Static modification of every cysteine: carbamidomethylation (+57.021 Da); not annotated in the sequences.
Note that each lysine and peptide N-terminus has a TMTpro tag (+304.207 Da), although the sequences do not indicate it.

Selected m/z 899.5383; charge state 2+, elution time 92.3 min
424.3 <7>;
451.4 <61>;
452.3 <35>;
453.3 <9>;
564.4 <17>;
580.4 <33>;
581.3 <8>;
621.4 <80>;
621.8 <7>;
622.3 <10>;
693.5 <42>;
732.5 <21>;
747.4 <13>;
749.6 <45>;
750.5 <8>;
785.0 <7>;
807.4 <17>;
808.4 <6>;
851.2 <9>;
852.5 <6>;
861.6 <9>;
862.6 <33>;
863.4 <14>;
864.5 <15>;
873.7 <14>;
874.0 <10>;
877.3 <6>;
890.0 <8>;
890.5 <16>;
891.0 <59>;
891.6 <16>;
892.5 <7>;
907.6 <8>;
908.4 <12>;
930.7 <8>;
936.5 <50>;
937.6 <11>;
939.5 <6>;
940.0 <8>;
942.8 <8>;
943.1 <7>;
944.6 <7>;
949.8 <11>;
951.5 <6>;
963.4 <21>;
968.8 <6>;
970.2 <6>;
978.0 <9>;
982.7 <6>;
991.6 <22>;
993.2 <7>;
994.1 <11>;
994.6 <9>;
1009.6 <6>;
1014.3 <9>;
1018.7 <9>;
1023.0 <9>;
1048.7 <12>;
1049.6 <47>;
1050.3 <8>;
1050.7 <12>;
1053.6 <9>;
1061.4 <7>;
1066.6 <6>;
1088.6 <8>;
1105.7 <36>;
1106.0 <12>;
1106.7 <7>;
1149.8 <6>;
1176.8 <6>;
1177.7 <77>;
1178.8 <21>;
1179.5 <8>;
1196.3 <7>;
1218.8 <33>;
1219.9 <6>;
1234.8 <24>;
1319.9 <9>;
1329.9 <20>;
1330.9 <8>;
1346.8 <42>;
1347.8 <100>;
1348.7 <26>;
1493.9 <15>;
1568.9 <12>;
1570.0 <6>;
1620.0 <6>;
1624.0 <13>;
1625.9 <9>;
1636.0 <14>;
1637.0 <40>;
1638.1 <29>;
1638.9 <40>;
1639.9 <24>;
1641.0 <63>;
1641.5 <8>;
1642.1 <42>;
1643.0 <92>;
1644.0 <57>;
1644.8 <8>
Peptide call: FQLNELQGLK (near certain, 99%)
Mods: only the fixed ones
Calculated mass: 1797.0646 Da
Mass error: -1.4 ppm
Explained intensity: 48%
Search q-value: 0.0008
Neutral mass: 1797.062 Da
Annotated peaks: a1 = 424.3; y1 = 451.4; y2 = 564.4; b2 = 580.4; b2 iso1 = 581.3; y3 = 621.4; b3 = 693.5; y4-17 = 732.5; y4 = 749.6; y4 iso1 = 750.5; b4 = 807.4; b4 iso1 = 808.4; y5 = 862.6; y5 iso1 = 863.4; parent-18(2+) = 890.5; b5 = 936.5; b5 iso1 = 937.6; y6 = 991.6; b6 = 1049.6; y7-17 = 1088.6; y7 = 1105.7; a7 = 1149.8; b7 = 1177.7; b7 iso1 = 1178.8; y8 = 1218.8; y8 iso1 = 1219.9; b8 = 1234.8; a9 = 1319.9; y9-17 or b9-18 = 1329.9; y9 = 1346.8; b9 = 1347.8; b9 iso1 = 1348.7

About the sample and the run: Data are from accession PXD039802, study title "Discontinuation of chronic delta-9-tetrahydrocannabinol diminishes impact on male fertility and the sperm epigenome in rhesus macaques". The sample was obtained from Macaca mulatta. Conditions of this sample: run type: fraction series; material: seminal fluid; mixed conditions: pre-THC, moderate THC, heavy THC and post-discontinuation samples plus pooled reference. Peptides were generated by digestion with trypsin. Recorded on Orbitrap Fusion. MS2 resolution: low (0.5 m/z tolerance).